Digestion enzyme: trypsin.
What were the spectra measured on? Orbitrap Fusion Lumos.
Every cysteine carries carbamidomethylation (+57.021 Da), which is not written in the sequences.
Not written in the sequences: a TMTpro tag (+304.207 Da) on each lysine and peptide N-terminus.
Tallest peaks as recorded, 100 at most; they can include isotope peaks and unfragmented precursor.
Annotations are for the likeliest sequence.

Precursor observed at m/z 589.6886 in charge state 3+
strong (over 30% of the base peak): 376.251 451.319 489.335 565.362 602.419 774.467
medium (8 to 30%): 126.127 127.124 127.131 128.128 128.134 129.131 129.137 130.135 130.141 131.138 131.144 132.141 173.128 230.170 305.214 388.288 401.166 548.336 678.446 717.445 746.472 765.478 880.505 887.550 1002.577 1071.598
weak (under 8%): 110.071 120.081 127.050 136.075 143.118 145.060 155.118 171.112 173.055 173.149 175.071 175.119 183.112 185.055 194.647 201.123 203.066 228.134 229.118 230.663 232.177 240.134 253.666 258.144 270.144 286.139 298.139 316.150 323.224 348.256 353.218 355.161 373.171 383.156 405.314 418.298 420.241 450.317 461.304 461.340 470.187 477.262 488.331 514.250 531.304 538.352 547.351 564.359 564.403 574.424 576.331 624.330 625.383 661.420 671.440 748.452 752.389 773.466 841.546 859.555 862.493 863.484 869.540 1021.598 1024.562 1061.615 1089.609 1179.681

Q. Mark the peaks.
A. y1 +K 451.319, y2 +N 565.362, y3 +I 678.446, y4 +S 765.478, y5 +D 880.505, b1 +A 376.251, b2 +I 489.335, b3 +L 602.419, b4 +N[Deamidated] 717.445, b5 +G 774.467, b6 +I 887.550, b7 +D 1002.577, b8 +S 1089.609, y2-H2O 547.351, y2-NH3 548.336, y3-NH3 661.420, y4-NH3 748.452, y5-H2O 862.493, y5-NH3 863.484, b6-H2O 869.540, b8-H2O 1071.598, a1 348.256, a2 461.340, a3 574.424, a5 746.472, a6 859.555, a8 1061.615, internal-GI-CO 143.118, internal-N[Deamidated]G-CO 145.060, internal-GI 171.112, internal-N[Deamidated]G 173.055, internal-SI-CO 173.128, internal-DS-CO 175.071, internal-SI-H2O 183.112, internal-DS-H2O 185.055, internal-SI 201.123, internal-DS 203.066, internal-IN 228.134, internal-LN[Deamidated] 229.118, internal-LN[Deamidated]G 286.139, internal-IDS-H2O 298.139, internal-IDS 316.150, internal-GIDS 373.171, internal-N[Deamidated]GID 401.166, whole tag 305.214, tag reporter 126.127, tag reporter 127.124, tag reporter 127.131, tag reporter 128.128, tag reporter 128.134, tag reporter 129.131, tag reporter 129.137, tag reporter 130.135, tag reporter 130.141, tag reporter 131.138, tag reporter 131.144, tag reporter 132.141

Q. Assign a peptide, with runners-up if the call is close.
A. AILN[Deamidated]GIDSINK
Conf.: secure, 99%

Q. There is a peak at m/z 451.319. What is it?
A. The signal at m/z 451.319 corresponds to y1, namely the last residue (K), charge 1+.

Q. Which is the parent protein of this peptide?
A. Structural maintenance of chromosomes protein 3 (Smc3, Q9CW03), residues 504 to 514.